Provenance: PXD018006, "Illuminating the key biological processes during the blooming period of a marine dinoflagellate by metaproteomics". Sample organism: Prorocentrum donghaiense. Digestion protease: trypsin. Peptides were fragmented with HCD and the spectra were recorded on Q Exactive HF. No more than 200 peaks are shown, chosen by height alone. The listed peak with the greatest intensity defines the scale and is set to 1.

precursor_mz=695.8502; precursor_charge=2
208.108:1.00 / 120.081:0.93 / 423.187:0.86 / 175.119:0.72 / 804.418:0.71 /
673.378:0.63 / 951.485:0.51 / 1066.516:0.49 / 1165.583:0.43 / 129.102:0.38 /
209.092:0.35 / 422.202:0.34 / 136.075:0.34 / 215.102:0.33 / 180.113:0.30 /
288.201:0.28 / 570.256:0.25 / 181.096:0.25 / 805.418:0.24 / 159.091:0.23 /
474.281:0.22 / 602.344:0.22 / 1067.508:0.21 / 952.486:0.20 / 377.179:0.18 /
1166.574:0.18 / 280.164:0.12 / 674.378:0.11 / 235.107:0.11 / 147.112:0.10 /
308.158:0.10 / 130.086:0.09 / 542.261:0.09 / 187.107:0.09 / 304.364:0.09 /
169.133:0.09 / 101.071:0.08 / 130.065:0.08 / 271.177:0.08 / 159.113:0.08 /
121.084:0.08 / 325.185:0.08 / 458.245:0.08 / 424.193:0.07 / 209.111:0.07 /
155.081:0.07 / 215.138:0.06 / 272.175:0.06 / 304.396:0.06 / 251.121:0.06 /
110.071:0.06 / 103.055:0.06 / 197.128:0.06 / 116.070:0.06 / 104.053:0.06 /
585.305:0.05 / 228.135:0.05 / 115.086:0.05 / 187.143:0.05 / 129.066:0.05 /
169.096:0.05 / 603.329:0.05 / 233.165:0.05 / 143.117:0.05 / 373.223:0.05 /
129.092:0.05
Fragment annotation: {"101.071": "a1", "104.053": "M immonium", "120.081": "F immonium", "121.084": "F immonium iso1", "159.091": "W immonium", "169.133": "internal-PV-CO", "175.119": "y1", "187.107": "internal-VD-CO", "197.128": "internal-PV", "208.108": "b2-H2O", "209.092": "b2-NH3", "209.111": "b2-H2O iso1", "215.102": "internal-VD", "271.177": "y2-NH3", "288.201": "y2", "308.158": "b3-NH3", "325.185": "b3", "422.202": "b4-H2O", "423.187": "b4-NH3", "424.193": "b4-NH3 iso1", "474.281": "y3", "570.256": "b5-NH3", "585.305": "y4-NH3", "602.344": "y4", "673.378": "y5", "674.378": "y5 iso1", "804.418": "y6", "805.418": "y6 iso1", "951.485": "y7", "952.486": "y7 iso1", "1066.516": "y8", "1165.583": "y9"}
Suggested sequence: QPVDFMAQWLR, high, 99%
Molecular formula: C64H95N17O16S
Calculated monoisotopic mass: 1389.6863 Da
Explained intensity: 73%
Backbone bonds with an ion: 9 of 10
Stretches of unproven order: Q1-P2